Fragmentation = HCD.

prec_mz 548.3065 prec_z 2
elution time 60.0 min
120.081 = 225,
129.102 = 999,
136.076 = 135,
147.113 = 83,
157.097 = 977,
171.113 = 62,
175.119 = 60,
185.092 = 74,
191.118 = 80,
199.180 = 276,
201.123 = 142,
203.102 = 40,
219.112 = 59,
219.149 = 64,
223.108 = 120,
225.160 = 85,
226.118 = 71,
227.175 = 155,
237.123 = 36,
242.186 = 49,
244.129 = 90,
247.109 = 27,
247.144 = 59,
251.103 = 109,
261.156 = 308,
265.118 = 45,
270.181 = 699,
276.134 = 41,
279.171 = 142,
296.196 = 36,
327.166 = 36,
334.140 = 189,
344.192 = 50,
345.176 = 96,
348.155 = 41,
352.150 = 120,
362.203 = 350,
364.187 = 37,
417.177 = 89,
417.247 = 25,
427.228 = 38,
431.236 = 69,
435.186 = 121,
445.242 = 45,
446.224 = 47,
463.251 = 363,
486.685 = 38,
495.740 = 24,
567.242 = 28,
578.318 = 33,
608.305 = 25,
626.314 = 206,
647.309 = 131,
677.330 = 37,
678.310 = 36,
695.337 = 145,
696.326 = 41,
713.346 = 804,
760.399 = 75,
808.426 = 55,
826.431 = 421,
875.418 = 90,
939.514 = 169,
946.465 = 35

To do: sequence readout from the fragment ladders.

Precursor (2+) at m/z 548.3065: neutral mass 1094.598 Da.

Starting from water plus a proton (19.018), the y series reads from the C-terminus:
y1 147.113: +128.095 = K
y2 261.156: +114.043 = N
y3 362.203: +101.047 = T
y4 463.251: +101.048 = T
y5 626.314: +163.063 = Y
y6 713.346: +87.032 = S
y7 826.431: +113.085 = L/I
y8 939.514: +113.083 = L/I
From the last y ion to the whole peptide (MH+): 156.09 = a gap that may be R, or G + V (this step gives no order)

Beginning at a proton (1.007), read the b ions from the N-terminus:
b(n) 157.097: +156.090 = a gap that may be R, or G + V (this step gives no order)
b(n) 270.181: +113.084 = L/I

Combined: <156.090>LLSYTTNK. These steps give only the mass of each gap. Mass does not tell L from I, so L stands for either.

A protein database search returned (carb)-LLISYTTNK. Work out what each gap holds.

156.090 = (carb)-L (calculated 156.090)
Peptide mass: 1094.597 Da (calculated).

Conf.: 99%
Peak identities:
129.102: a1
136.076: imm. Y
147.113: y1
157.097: b1
185.092: TT-H2O internal
199.180: LI-CO internal
201.123: IS internal
203.102: TT internal
223.108: SY-CO internal
227.175: LI internal
237.123: YT-CO internal
242.186: a2
244.129: y2-NH3
247.109: YT-H2O internal
251.103: SY internal
261.156: y2
265.118: YT internal
270.181: b2
334.140: SYT-H2O internal
344.192: y3-H2O
345.176: y3-NH3
352.150: SYT internal
362.203: y3
364.187: ISY internal
445.242: y4-H2O
446.224: y4-NH3
463.251: y4
608.305: y5-H2O
626.314: y5
695.337: y6-H2O
696.326: y6-NH3
713.346: y6
808.426: y7-H2O
826.431: y7
939.514: y8